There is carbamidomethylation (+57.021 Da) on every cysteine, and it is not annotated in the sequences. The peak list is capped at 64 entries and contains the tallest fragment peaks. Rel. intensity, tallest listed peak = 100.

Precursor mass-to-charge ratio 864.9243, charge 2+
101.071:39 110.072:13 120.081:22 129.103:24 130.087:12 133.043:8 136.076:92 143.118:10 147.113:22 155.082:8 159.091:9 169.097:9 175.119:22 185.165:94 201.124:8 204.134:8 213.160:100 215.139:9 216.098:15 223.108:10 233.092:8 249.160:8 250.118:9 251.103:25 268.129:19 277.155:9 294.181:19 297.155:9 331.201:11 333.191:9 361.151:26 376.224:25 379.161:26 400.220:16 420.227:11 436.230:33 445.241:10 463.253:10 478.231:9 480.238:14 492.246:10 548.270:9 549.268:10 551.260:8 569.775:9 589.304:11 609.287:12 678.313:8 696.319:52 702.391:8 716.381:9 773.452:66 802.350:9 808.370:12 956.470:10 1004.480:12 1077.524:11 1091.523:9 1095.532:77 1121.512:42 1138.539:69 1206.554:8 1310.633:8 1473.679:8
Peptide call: VIYSQPSTR[Deamidated]SEGEFK [0.90]
PTMs: citrullination on R9
Theoretical neutral mass: 1727.8366 Da
Matched intensity: 60%
Bonds covered: 8 of 14
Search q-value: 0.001
Measured neutral mass: 1727.834 Da
Order not shown by the fragments: V1-I2, P6-R9, E11-E13
Explained peaks:
| m/z | ion |
|---|---|
| 147.113 | y1 +K |
| 294.181 | y2 +F |
| 609.287 | y5 +EGE |
| 696.319 | y6 +S |
| 1138.539 | y10 |
| 569.775 | y10(2+) |
| 213.160 | b2 +VI |
| 376.224 | b3 +Y |
| 463.253 | b4 +S |
| 129.103 | y1-18 |
| 130.087 | y1-17 |
| 277.155 | y2-17 |
| 678.313 | y6-18 |
| 1121.512 | y10-17 |
| 445.241 | b4-18 |
| 185.165 | a2 |
| 216.098 | int(SQ) |
| 223.108 | int(YS-28) |
| 233.092 | int(YS-18) |
| 251.103 | int(YS) |
| 361.151 | int(YSQ-18) |
| 379.161 | int(YSQ) |
| 492.246 | int(IYSQ) |
| 101.071 | immonium Q |
| 120.081 | immonium F |
| 136.076 | immonium Y |

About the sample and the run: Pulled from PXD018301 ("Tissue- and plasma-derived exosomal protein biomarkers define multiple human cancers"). The study's record names Homo sapiens and Mus musculus. Conditions of this sample: strain: 4T1 (breast cancer cell line); material: exosomes from cell culture supernatant; extract: sequential ultracentrifugation, tryptic digest. The protein sample was treated with trypsin for digestion. The experiment used HCD for fragmentation.